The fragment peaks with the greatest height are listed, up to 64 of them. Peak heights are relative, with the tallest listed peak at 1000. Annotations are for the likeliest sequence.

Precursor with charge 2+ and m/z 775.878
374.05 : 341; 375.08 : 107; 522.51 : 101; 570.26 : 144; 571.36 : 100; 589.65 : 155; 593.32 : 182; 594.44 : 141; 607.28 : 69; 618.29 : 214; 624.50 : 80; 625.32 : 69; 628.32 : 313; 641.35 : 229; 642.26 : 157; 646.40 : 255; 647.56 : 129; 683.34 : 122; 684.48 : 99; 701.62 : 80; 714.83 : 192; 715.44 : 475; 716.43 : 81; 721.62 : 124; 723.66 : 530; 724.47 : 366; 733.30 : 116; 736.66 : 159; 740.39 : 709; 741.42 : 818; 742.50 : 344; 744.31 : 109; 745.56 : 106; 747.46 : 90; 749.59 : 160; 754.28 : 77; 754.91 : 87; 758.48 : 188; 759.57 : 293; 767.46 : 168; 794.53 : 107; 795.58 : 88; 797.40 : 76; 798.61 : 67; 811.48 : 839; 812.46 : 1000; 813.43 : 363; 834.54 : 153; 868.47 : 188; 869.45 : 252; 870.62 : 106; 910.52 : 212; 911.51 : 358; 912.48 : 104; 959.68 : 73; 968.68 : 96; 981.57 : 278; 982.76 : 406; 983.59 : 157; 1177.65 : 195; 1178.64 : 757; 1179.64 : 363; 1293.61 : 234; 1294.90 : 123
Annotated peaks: b3 (374.05) | b3 M+1 (375.08) | b5 (570.26) | y11++ (589.65) | y5 (593.32) | b6 (641.35) | y6 or b7 (740.39) | y7 (811.48) | y8 (910.52) | y9 (981.57) | y11 (1177.65)
Peptide matches:
1. [+57.0215]-SNDPVAVAFADM[+15.9949]LK (possible, 60%)
2. SND[+57.0215]PVAVAFADM[+15.9949]LK (unlikely, 10%)
Localization is not certain.

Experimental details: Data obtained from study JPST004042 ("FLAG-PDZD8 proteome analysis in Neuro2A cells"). Source organism: Mus musculus. Conditions of this sample: strain: Neuro2A; material: cells; extract: anti-FLAG immunoprecipitate, SDS-PAGE separated. The proteins had been digested by trypsin. The experiment used LTQ Orbitrap as its mass spectrometer. Fragment masses are of low resolution, good to about 0.5 m/z.